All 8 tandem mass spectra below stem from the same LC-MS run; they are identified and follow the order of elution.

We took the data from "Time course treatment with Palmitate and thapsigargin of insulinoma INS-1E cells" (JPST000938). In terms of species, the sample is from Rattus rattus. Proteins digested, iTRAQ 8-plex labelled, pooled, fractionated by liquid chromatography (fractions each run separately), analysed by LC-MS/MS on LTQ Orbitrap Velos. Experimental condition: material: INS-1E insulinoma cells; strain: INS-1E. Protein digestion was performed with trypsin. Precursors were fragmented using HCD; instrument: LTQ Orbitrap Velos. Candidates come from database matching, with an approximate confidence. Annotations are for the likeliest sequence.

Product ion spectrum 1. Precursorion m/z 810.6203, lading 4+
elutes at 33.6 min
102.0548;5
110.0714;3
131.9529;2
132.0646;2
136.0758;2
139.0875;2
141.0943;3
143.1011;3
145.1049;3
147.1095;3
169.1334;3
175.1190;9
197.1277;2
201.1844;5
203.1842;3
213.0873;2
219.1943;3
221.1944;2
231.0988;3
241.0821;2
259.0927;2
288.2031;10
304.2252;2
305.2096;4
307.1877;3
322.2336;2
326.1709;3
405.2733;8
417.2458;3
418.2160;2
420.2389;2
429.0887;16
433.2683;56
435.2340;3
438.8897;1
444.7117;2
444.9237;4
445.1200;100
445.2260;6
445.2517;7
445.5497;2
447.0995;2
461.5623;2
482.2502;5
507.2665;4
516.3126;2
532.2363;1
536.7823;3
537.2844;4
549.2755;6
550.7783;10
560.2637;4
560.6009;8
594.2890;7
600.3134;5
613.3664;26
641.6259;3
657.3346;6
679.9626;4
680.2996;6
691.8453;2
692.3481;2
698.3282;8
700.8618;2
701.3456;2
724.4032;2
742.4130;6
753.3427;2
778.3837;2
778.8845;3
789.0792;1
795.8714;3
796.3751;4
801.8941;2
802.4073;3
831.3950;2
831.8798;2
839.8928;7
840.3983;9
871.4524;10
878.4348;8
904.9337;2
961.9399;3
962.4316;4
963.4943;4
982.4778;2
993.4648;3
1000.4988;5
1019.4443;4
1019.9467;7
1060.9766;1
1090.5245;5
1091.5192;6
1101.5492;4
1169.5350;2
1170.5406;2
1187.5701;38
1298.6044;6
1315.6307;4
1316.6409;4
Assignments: 613.3664 [y5], 288.2031 [y2], 871.4524 [y7], 550.7783 [b6++], 840.3983 [b11++ M+1], 175.1190 [y1], 1019.9467 [b14++ M+1], 839.8928 [b11++], 594.2890 [int(RYHH)], 742.4130 [y6], 657.3346 [b8++], 680.2996 [b14+++ M+1], 482.2502 [b5++], 600.3134 [b7++], 1000.4988 [y8], 102.0548 [imm E], 305.2096 [whole tag], 962.4316 [b13++ M+1], 963.4943 [b5], 560.2637 [b11+++], 679.9626 [b14+++], 1019.4443 [b14++], 507.2665 [b2], 1101.5492 [y9], 307.1877 [y5++], 641.6259 [b13+++], 110.0714 [imm H], 417.2458 [y3], 326.1709 [int(EPV)], 961.9399 [b13++], 692.3481 [b9-NH3++], 724.4032 [y6-H2O], 691.8453 [b9-H2O++], 136.0758 [imm Y], 700.8618 [b9++], 516.3126 [y4], 831.3950 [b11-NH3++], 982.4778 [y8-H2O], 1060.9766 [b15-H2O++]
Peptide call: [+304.2054]-SDRYHHVNSYDEDDTTEEEPVEIR
Assignment confidence: 99%
Alternatives: -
Monoisotopic mass: 3238.4594 Da

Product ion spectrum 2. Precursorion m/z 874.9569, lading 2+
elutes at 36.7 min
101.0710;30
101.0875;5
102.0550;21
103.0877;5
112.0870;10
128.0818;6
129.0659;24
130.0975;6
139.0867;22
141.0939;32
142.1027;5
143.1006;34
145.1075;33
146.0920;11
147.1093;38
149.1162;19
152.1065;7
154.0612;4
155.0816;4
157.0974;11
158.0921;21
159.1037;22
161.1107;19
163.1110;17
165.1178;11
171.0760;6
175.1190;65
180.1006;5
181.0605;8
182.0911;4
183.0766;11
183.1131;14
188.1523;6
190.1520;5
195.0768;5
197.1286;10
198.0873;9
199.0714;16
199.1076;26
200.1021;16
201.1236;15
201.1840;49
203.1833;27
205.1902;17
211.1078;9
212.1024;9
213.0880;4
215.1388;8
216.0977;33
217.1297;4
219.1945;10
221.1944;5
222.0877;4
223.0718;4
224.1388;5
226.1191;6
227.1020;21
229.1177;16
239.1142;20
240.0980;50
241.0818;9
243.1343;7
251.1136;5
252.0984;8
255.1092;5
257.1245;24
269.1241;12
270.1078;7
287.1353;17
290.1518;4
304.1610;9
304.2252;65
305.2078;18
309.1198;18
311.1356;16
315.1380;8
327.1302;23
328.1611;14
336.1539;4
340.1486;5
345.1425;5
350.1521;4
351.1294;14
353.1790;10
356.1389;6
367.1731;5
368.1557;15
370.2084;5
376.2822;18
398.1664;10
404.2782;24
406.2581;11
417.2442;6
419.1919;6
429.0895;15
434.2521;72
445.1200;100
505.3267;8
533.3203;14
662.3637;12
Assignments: 434.2521 [b1], 175.1190 [y1], 101.0710 [imm Q], 102.0550 [imm E], 158.0921 [y1-NH3], 305.2078 [whole tag], 287.1353 [y2-NH3], 533.3203 [b2], 662.3637 [b3], 406.2581 [a1], 112.0870 [imm R-NH3], 304.1610 [y2], 505.3267 [a2], 417.2442 [y3]
Peptide call: [+304.2054]-EVESQAQQQLER
Assignment confidence: 90%
Alternatives: -
Monoisotopic mass: 1747.9007 Da; Protein match: Voltage-dependent L-type calcium channel subunit beta-3 (Cacnb3, P54287); Protein positions: 43-54

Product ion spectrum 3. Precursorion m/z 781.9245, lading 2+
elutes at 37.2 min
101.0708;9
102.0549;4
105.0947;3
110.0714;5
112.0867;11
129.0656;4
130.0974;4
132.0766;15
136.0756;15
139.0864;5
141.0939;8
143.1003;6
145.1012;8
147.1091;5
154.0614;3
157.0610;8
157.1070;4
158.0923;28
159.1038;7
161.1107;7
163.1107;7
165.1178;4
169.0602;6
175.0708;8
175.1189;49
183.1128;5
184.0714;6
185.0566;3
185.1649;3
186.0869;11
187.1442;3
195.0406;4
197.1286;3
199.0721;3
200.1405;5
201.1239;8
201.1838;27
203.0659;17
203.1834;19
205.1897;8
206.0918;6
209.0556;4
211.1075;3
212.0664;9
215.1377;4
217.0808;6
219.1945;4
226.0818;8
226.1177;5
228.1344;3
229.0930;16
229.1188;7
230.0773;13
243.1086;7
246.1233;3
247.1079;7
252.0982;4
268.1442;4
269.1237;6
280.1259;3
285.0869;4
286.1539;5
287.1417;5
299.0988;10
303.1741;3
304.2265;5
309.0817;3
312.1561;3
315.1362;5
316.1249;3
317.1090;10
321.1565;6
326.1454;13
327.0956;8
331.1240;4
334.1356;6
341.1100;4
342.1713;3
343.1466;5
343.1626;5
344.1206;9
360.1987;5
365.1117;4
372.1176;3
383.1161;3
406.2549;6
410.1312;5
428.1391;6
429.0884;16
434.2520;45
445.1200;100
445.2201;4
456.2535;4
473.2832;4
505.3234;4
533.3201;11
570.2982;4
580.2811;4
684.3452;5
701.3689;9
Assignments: 175.1189 [y1], 434.2520 [b1], 158.0923 [y1-NH3], 533.3201 [b2], 112.0867 [imm R-NH3], 344.1206 [int(DNN)], 701.3689 [y6], 101.0708 [imm Q], 360.1987 [y3], 684.3452 [y6-NH3], 286.1539 [y2-NH3], 157.1070 [y1-H2O], 331.1240 [int(TDN)], 102.0549 [imm E], 505.3234 [a2], 456.2535 [y4-NH3], 473.2832 [y4], 570.2982 [y5-NH3], 303.1741 [y2], 342.1713 [int(NNL)]
Peptide call: [+304.2054]-EVLTDNNLGQR
Assignment confidence: 99%
Alternatives: -
Monoisotopic mass: 1561.8367 Da

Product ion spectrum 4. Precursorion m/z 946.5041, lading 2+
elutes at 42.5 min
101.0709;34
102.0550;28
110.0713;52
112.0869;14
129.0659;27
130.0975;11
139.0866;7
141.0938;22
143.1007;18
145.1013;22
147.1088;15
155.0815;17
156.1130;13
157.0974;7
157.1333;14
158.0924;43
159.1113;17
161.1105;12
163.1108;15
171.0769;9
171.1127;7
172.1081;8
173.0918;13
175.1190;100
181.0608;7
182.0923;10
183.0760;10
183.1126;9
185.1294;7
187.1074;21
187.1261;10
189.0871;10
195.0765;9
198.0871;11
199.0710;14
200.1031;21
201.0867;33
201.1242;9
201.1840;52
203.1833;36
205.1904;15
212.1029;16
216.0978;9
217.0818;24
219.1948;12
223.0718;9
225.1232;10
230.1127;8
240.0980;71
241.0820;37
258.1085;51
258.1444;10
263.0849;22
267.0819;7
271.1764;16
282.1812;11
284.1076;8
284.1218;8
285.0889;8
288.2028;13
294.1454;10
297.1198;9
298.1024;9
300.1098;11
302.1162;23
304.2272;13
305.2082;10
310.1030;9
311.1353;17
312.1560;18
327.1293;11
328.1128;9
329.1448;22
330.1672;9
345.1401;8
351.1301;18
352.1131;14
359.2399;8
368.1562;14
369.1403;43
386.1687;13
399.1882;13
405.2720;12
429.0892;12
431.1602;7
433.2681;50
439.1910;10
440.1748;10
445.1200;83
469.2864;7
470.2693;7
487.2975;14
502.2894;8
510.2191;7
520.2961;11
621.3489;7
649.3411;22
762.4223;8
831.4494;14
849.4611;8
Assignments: 175.1190 [y1], 433.2681 [b1], 158.0924 [y1-NH3], 101.0709 [imm Q], 102.0550 [imm E], 649.3411 [b3], 271.1764 [y2-NH3], 487.2975 [y4], 831.4494 [b5-H2O], 112.0869 [imm R-NH3], 288.2028 [y2], 405.2720 [a1], 520.2961 [b2], 305.2082 [whole tag], 762.4223 [b4], 502.2894 [b2-H2O], 359.2399 [y3], 849.4611 [b5], 470.2693 [y4-NH3], 621.3489 [a3], 469.2864 [y4-H2O]
Peptide call: [+304.2054]-QSELSVAEQEQALR
Assignment confidence: 99%
Alternatives: -
Monoisotopic mass: 1890.9954 Da; Protein match: Coiled-coil domain-containing protein 22 (Ccdc22, P86182); Protein positions: 371-384

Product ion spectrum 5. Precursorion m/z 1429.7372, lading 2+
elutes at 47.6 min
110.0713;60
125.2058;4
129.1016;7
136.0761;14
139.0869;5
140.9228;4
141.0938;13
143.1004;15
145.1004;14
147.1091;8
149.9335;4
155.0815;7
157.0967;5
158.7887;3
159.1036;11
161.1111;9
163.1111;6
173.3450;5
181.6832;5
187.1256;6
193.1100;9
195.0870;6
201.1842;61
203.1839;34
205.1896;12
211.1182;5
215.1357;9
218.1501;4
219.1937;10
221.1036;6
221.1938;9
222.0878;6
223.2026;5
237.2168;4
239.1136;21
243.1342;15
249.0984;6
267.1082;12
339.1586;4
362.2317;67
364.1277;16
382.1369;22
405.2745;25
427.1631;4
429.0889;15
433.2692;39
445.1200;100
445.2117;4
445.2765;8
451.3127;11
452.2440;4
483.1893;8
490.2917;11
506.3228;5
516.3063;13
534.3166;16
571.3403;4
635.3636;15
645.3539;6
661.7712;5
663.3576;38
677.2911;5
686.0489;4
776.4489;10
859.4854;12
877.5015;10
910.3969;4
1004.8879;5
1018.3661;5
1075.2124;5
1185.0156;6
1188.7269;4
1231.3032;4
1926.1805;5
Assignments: 362.2317 [b1], 110.0713 [imm H], 433.2692 [b2], 663.3576 [b4], 405.2745 [a2], 382.1369 [int(HED)], 534.3166 [b3], 364.1277 [int(HED-H2O)], 635.3636 [a4], 136.0761 [imm Y], 516.3063 [b3-H2O], 859.4854 [b6-H2O], 451.3127 [y1], 776.4489 [b5], 877.5015 [b6], 645.3539 [b4-H2O], 506.3228 [a3]
Peptide call: [+304.2054]-GATELTHEDYM[+15.9949]EGILEVQAK[+304.2054]
Assignment confidence: 90%
Alternatives: -
Monoisotopic mass: 2857.4629 Da

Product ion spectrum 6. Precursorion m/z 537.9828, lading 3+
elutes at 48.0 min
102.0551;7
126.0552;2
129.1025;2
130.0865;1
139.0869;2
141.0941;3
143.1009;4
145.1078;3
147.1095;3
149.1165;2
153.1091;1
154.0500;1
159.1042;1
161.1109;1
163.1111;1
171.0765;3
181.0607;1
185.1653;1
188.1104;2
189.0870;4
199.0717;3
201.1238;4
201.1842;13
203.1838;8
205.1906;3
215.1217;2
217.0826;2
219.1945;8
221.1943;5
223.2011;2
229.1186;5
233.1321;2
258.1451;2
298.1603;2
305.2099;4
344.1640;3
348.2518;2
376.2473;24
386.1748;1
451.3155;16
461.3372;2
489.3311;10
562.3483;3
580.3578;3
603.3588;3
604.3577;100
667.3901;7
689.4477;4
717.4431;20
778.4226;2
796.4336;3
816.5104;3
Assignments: 604.3577 [b3], 376.2473 [b1], 717.4431 [b4], 451.3155 [y1], 489.3311 [b2], 102.0551 [imm E], 667.3901 [y3], 229.1186 [int(LD)], 689.4477 [a4], 201.1238 [int(LD-CO)], 305.2099 [whole tag], 189.0870 [int(ES-CO)], 580.3578 [y2], 199.0717 [int(ES-H2O)], 816.5104 [b5], 562.3483 [y2-H2O], 796.4336 [y4], 778.4226 [y4-H2O], 461.3372 [a2], 348.2518 [a1], 217.0826 [int(ES)]
Peptide call: [+304.2054]-ALDIVESEK[+304.2054]
Assignment confidence: 99%
Alternatives: -
Monoisotopic mass: 1610.9341 Da

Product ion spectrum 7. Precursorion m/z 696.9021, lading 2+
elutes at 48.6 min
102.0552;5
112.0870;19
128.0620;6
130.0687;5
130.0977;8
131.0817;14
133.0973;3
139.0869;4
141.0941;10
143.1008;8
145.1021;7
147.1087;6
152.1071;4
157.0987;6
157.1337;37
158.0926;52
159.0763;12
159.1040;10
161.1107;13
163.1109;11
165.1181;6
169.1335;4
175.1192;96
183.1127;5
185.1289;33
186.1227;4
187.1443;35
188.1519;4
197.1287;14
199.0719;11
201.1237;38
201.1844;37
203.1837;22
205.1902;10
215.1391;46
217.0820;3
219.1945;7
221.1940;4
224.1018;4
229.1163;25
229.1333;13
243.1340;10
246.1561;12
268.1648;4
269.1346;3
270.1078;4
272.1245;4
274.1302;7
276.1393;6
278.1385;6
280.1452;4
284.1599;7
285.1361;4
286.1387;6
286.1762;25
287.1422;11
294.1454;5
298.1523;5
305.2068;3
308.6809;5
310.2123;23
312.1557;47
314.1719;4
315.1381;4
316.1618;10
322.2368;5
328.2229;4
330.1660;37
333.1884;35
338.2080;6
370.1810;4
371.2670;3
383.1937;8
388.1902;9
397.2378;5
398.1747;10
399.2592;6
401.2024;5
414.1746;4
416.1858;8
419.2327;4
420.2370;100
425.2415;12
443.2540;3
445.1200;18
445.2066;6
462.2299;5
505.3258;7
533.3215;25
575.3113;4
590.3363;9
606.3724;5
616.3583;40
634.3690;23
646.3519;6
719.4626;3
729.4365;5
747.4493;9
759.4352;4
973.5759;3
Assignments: 420.2370 [b1], 175.1192 [y1], 158.0926 [y1-NH3], 312.1557 [int(IES-H2O)], 616.3583 [b3-H2O], 330.1660 [int(IES)], 333.1884 [y3], 286.1762 [int(TIA)], 533.3215 [b2], 634.3690 [b3], 310.2123 [int(LTI-H2O)], 112.0870 [imm R-NH3], 229.1333 [y2-NH3], 246.1561 [y2], 316.1618 [y3-NH3], 747.4493 [b4], 505.3258 [a2], 399.2592 [int(LTIA)], 646.3519 [y6], 445.2066 [y4-NH3], 462.2299 [y4], 102.0552 [imm E], 606.3724 [a3], 729.4365 [b4-H2O], 401.2024 [int(AIES)], 314.1719 [int(AIE)], 268.1648 [int(TIA-H2O)], 328.2229 [int(LTI)], 575.3113 [y5], 759.4352 [y7], 305.2068 [whole tag], 973.5759 [y9], 719.4626 [a4]
Peptide call: [+304.2054]-DLTIAIESAR
Assignment confidence: 99%
Alternatives: -
Monoisotopic mass: 1391.7927 Da; Protein match: H(+)/Cl(-) exchange transporter 3 (Clcn3, P51792); Protein positions: 711-720

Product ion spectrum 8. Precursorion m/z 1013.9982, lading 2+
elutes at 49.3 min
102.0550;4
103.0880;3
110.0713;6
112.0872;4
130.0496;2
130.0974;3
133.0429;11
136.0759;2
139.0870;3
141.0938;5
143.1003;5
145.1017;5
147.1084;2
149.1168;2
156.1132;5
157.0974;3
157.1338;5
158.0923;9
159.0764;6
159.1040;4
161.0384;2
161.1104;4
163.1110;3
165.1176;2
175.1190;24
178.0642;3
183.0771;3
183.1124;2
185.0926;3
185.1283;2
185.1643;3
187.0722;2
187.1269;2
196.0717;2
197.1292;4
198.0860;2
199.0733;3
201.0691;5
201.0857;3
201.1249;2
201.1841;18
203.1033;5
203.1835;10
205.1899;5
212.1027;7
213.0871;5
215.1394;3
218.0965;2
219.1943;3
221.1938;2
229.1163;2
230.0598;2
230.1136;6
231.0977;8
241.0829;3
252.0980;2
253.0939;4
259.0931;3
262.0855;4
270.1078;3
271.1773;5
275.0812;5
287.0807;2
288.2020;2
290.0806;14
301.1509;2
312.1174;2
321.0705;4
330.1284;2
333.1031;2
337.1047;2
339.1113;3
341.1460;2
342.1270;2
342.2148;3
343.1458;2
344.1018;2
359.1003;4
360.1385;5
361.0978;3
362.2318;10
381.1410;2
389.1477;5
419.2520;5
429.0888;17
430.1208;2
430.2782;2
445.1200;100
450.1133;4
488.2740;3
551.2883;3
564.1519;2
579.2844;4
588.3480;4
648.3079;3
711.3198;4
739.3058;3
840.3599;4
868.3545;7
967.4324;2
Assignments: 175.1190 [y1], 133.0429 [imm C(cam)], 362.2318 [b1], 158.0923 [y1-NH3], 868.3545 [b5], 419.2520 [b2], 271.1773 [y2-NH3], 112.0872 [imm R-NH3], 102.0550 [imm E], 588.3480 [y6], 579.2844 [b3], 840.3599 [a5], 711.3198 [a4], 551.2883 [a3], 342.2148 [y3-NH3], 739.3058 [b4], 430.2782 [y4], 967.4324 [b6], 288.2020 [y2]
Peptide call: [+304.2054]-GGC[+57.0215]C[+57.0215]EVITEEASAALR
Assignment confidence: 99%
Alternatives: -
Monoisotopic mass: 2025.9766 Da